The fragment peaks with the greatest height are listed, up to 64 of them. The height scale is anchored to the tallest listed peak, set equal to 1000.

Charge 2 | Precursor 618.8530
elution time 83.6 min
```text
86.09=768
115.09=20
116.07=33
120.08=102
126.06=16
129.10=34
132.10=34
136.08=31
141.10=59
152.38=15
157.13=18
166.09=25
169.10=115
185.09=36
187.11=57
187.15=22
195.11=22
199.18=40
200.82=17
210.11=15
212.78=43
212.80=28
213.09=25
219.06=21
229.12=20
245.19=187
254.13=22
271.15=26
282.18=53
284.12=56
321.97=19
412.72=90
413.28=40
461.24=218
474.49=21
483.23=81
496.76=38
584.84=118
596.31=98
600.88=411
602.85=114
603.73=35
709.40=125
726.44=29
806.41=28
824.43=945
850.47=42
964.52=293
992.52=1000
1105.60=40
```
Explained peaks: 132.10 is y1, 245.19 is y2, 413.28 is y4, 271.15 is b2, 483.23 is b4, 596.31 is b5, 709.40 is b6, 824.43 is b7, 412.72 is b7 2+, 461.24 is b8 2+, 992.52 is b9, 496.76 is b9 2+, 1105.60 is b10, 254.13 is b2-NH3, 806.41 is b7-H2O, 964.52 is a9, 141.10 is int. PA-CO, 169.10 is int. PA, 185.09 is int. PD-CO, 213.09 is int. PD, 282.18 is int. PAI, 284.12 is int. DPA, 86.09 is imm(L/I)
Possible identities:
1. NRPDIIDPAIL 55%
2. NRPDLLDPALL 20%
3. NRPDILDPALL 20%
Precursor neutral mass: 1235.691 Da

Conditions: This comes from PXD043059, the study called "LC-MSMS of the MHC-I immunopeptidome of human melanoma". Taxon: Homo sapiens. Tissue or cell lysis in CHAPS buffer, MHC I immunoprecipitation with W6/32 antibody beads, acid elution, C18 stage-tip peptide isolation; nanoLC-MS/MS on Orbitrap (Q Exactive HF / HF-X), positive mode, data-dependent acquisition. Recorded for this sample: extract: MHC class I immunoprecipitated peptides. Data were acquired on peptides that had not been treated with a protease.